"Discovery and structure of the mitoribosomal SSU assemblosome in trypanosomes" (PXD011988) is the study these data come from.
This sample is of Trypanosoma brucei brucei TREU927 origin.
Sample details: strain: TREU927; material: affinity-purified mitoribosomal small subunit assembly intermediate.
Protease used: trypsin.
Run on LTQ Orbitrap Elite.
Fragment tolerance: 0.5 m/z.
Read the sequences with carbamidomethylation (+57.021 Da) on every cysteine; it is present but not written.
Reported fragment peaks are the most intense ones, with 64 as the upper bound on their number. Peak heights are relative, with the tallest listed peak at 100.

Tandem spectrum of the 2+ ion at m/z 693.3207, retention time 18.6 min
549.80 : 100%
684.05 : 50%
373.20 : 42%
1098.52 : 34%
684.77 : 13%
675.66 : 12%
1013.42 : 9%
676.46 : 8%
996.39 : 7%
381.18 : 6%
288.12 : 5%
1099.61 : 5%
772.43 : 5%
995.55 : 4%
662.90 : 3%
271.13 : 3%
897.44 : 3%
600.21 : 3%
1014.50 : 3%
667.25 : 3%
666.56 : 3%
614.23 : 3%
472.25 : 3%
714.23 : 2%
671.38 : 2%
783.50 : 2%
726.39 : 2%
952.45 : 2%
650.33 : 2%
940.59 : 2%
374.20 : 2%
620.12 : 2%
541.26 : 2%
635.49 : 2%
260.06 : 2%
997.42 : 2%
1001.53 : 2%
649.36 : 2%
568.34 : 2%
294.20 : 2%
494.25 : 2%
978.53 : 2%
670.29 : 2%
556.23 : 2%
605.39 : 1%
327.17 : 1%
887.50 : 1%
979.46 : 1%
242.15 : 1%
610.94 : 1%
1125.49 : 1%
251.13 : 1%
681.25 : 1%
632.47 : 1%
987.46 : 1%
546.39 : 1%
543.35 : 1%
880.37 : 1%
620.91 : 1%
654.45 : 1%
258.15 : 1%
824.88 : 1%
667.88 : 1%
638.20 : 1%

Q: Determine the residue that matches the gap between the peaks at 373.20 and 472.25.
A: The gap is 99.05, which matches valine (V), residue mass 99.07.

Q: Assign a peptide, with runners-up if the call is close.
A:
  WTPNDNDAVPEK: 99%

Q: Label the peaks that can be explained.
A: 373.20 is y3 | 472.25 is y4 | 772.43 is y7 | 1098.52 is y10 | 549.80 is y10^2 | 600.21 is y11^2 | 288.12 is b2 | 614.23 is b5 | 1013.42 is b9 | 271.13 is b2-17 | 897.44 is b8-17 | 995.55 is b9-18 | 996.39 is b9-17 | 684.05 is parent-18^2 | 374.20 is y3+i | 997.42 is b9-17+i | 1014.50 is b9+i | 1099.61 is y10+i

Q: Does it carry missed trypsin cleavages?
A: Zero missed sites.

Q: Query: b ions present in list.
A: b2, b5 and b9.

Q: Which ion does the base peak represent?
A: m/z 549.80 is identified as y10^2, representing the last 10 residues (PNDNDAVPEK), charge 2+.

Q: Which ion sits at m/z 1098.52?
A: At m/z 1098.52 the ion is y10, which denotes the last 10 residues (PNDNDAVPEK), charge 1+.